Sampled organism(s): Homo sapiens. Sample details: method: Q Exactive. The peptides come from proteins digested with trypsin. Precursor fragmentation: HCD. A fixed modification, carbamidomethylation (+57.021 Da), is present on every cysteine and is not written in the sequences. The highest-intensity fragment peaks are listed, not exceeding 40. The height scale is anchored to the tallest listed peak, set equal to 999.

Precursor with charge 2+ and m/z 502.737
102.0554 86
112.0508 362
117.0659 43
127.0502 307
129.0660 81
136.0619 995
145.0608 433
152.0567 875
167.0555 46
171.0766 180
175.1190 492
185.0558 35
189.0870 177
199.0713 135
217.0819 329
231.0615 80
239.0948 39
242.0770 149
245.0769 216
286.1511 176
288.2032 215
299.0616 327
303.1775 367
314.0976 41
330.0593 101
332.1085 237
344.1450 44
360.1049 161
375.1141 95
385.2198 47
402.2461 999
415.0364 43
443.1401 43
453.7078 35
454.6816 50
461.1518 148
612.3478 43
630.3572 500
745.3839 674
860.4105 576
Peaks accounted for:
102.06: imm. E
117.07: a1
145.06: b1
175.12: y1
217.08: int. DE-28
231.06: int. DD
242.08: b2-18
245.08: int. DE
286.15: y2-17
303.18: y2
344.15: int. DEV
360.10: int. DDE
375.11: b3
385.22: y3-17
402.25: y3
612.35: y5-18
630.36: y5
745.38: y6
860.41: y7
Peptide candidates:
1) [Carbamyl]-TDDEVVQR (high)
Chemical formula: C39H65N13O18; Bonds covered: 6 of 7; Source protein: Endoplasmin (HSP90B1, P14625); Species: Homo sapiens